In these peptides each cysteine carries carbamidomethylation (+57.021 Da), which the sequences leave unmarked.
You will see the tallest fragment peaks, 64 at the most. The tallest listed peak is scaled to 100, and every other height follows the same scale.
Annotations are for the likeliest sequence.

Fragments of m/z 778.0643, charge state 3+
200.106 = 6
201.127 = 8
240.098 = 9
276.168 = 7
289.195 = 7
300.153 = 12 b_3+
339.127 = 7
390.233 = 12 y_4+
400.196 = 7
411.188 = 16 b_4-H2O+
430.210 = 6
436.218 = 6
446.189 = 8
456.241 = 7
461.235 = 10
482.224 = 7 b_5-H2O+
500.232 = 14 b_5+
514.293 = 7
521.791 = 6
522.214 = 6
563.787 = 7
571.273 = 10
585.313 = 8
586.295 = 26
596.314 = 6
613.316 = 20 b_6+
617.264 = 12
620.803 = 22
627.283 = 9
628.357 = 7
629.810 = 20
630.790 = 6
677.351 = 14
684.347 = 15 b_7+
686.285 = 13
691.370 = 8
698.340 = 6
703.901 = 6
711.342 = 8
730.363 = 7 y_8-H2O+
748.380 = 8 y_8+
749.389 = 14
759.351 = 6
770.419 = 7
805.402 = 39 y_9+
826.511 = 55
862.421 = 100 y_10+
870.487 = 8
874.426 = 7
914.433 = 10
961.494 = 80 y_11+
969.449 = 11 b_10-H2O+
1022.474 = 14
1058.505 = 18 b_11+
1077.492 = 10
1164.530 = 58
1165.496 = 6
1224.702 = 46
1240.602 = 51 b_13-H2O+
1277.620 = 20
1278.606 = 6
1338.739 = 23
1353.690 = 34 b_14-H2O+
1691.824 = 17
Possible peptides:
  EVAEALADSTAISIVGGGDSVTAAK, 90%
Modifications: none | Molecular formula: C98H166N26O39 | Precursor error: -4.1 ppm | Share of listed intensity explained: 42% | Bond coverage: 10 of 24 | Taxon: Akkermansia muciniphila | Precursor neutral mass: 2331.171 Da | Residues whose order the peaks leave open: E1-A3, E4-A5, D8-A11, I12-I14, G18-V21, T22-K25

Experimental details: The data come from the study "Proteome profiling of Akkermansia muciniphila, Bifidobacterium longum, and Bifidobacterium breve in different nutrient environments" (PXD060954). The sample was prepared from Akkermansia muciniphila ATCC BAA-835. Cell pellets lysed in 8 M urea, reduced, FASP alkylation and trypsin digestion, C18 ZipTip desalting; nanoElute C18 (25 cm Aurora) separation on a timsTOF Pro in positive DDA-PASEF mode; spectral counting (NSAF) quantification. Sample details: strain: ATCC BAA-835; treatment: monoculture; medium: BHI base medium; material: cell pellet; time: 24 h. The protein sample was treated with trypsin for digestion. The measurements were made on timsTOF Pro.